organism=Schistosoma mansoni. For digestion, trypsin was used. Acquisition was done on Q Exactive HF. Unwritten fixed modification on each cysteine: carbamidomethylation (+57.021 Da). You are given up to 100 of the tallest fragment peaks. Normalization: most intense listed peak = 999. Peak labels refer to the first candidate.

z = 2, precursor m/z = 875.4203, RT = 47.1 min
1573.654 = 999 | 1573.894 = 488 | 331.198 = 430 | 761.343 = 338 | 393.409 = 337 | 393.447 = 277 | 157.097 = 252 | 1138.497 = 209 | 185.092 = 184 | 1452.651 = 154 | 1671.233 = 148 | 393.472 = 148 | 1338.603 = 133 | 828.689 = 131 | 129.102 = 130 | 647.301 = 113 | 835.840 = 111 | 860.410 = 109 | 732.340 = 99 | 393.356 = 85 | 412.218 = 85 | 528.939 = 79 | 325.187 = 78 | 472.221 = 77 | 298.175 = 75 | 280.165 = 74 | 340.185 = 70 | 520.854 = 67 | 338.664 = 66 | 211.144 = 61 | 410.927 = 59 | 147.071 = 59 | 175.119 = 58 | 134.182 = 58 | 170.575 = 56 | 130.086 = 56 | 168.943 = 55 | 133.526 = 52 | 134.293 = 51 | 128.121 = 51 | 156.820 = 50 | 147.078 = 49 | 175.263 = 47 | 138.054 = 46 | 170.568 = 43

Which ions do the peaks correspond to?
y3: 331.198
y6: 647.301
y7: 761.343
y8: 860.410
y10: 1138.497
y12: 1338.603
y13: 1452.651
b2: 185.092
b3: 298.175
b4: 412.218
y1-H2O: 129.102
y1-NH3: 130.086
b3-H2O: 280.165
a2: 157.097
PLN internal: 325.187

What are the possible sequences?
{"SPLNSIDYVNSNDPSK": 0.99}

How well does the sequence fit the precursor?
Using the theoretical m/z of 875.4181, one obtains an error of +2.5 ppm.

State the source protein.
Myb domain-containing protein (A0A3Q0KHA3), residues 25 to 40.

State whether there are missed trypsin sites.
None.